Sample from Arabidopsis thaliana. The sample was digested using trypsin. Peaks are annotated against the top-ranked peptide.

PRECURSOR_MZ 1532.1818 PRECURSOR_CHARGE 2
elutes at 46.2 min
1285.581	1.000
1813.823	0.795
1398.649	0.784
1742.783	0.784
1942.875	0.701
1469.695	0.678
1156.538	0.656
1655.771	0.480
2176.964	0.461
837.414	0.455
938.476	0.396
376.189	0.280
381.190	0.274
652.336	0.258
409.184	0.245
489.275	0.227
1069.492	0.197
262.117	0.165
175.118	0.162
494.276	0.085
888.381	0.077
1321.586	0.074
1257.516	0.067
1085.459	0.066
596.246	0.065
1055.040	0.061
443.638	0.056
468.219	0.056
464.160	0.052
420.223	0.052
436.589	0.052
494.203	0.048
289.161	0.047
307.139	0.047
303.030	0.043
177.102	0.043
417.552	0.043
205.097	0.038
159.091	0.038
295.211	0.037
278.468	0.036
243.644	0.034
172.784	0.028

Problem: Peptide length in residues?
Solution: Residue count: 28.

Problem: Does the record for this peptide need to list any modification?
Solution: No, there is none to report.

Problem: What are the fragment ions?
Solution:
mz,ion
175.118,y1 +R
289.161,y2 +N
376.189,y3 +S
489.275,y4 +L
652.336,y5 +Y
837.414,y7 +GQ
938.476,y8 +T
1069.492,y9 +M
1156.538,y10 +S
1285.581,y11 +E
1398.649,y12 +I
1469.695,y13 +A
1655.771,y15 +DA
1742.783,y16 +S
1813.823,y17 +A
1942.875,y18 +E
2176.964,y20 +SF
205.097,b2 +GF
262.117,b3 +G
409.184,b4 +F
1321.586,b12
177.102,a2
381.190,a4

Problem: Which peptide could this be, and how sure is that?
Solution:
#1 GFGFISYDSFEASDAAIESMTGQYLSNR, 0.99

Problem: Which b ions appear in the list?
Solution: b2, b3, b4 and b12.

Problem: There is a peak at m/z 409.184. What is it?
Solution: m/z 409.184 is b4: the first 4 residues (GFGF), charge 1+.

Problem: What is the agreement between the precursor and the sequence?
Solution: The expected m/z is 1532.1875, making the error -3.7 ppm.